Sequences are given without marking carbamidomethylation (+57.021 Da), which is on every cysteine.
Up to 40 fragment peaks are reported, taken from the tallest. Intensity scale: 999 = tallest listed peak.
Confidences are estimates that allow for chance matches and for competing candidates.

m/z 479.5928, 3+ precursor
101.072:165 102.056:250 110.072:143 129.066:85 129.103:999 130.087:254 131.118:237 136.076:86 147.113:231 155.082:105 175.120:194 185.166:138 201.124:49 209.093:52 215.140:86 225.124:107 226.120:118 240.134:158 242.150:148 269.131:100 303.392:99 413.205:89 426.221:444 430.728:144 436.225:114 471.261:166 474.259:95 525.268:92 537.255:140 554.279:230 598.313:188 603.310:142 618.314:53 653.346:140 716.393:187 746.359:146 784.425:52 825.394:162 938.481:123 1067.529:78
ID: LQKELGDVQGHGR
Confidence: very strong, 99%
Modified residues: none
Theoretical neutral mass: 1435.7532 Da
Mass error: +2.4 ppm
Matched intensity: 45%
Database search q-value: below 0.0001
Precursor neutral mass: 1435.757 Da
Interpreted peaks: 101.072 is imm(Q); 102.056 is imm(E); 110.072 is imm(H); 175.120 is y(1); 225.124 is b(2)-NH3; 242.150 is b(2); 269.131 is y(5)-NH3++; 413.205 is y(8)++; 426.221 is y(4); 525.268 is y(10)-H2O++; 537.255 is y(5)-NH3; 554.279 is y(5); 598.313 is y(11)++; 603.310 is b(11)++; 653.346 is y(6); 784.425 is b(7); 825.394 is y(8); 938.481 is y(9); 1067.529 is y(10)

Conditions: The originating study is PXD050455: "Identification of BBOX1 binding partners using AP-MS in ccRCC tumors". Sample from Homo sapiens. Sample details: material: cell-derived xenograft tumor; extract: HA-agarose immunoprecipitate, tryptic digest. The proteins had been digested by trypsin. The instrument was Q Exactive HF, and the fragmentation method was HCD.